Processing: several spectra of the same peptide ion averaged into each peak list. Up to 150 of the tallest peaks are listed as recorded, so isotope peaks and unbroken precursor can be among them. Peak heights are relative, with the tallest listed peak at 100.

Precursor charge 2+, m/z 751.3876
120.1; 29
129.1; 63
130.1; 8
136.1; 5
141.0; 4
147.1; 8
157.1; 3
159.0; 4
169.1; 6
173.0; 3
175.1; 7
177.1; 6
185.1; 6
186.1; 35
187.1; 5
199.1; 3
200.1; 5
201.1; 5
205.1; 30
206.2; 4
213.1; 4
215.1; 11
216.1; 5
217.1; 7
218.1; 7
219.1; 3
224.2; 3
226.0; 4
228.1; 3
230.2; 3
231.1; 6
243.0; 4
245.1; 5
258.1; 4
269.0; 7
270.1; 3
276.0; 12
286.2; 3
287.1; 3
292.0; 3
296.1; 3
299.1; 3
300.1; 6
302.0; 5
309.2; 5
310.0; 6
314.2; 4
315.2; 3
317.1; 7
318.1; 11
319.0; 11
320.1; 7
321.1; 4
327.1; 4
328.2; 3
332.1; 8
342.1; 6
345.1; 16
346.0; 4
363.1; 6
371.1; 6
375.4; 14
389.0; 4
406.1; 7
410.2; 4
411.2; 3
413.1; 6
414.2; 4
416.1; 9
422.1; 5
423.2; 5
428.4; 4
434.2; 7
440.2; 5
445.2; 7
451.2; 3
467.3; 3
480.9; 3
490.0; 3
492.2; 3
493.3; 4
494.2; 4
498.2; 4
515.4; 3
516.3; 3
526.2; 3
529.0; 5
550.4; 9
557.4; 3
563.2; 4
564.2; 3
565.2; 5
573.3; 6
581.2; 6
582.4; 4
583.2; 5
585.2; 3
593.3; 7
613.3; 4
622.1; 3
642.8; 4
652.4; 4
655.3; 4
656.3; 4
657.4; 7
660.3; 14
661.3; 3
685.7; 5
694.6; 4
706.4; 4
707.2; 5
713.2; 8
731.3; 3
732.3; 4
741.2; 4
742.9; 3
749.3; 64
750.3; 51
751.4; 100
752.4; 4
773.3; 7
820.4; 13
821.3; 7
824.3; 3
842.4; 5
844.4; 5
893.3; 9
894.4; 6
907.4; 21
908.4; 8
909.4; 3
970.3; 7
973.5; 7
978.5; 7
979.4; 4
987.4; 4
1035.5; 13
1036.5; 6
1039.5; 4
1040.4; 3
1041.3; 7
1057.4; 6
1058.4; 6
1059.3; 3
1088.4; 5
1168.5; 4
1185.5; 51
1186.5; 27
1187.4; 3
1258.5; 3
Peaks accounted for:
m/z 147.1: y1 +K
m/z 218.1: y2 +A
m/z 332.1: y3 +N
m/z 445.2: y4 +L
m/z 573.3: y6 +GA
m/z 660.3: y7 +S
m/z 773.3: y8 +L
m/z 844.4: y9 +A
m/z 973.5: y10 +E
m/z 1088.4: y11 +D
m/z 1185.5: y12 +P
m/z 593.3: y12++
m/z 657.4: y13++ +K
m/z 317.1: b3 +MGK
m/z 842.4: b8
m/z 1057.4: b11 +SGA
m/z 129.1: y1-H2O
m/z 201.1: y2-NH3
m/z 498.2: y5-H2O
m/z 1168.5: y12-NH3
m/z 299.1: b3-H2O
m/z 300.1: b3-NH3
m/z 824.3: b8-H2O
m/z 1039.5: b11-H2O
m/z 661.3: y7 isotope
m/z 1186.5: y12 isotope
Rank 1: MGKPDEALSGALNAK (prob. 0.99)
Modified residues: none | Molecular formula: C63H108N18O22S | Theoretical neutral mass: 1500.7606 Da | Matched intensity: 23% | Backbone bonds with an ion: 12 of 14 | Residues the ladder does not order: M1-G2, G10-A11

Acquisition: This one is from Zea mays. Method used for fragmentation: HCD. Fragment masses are of low resolution, good to about 0.5 m/z.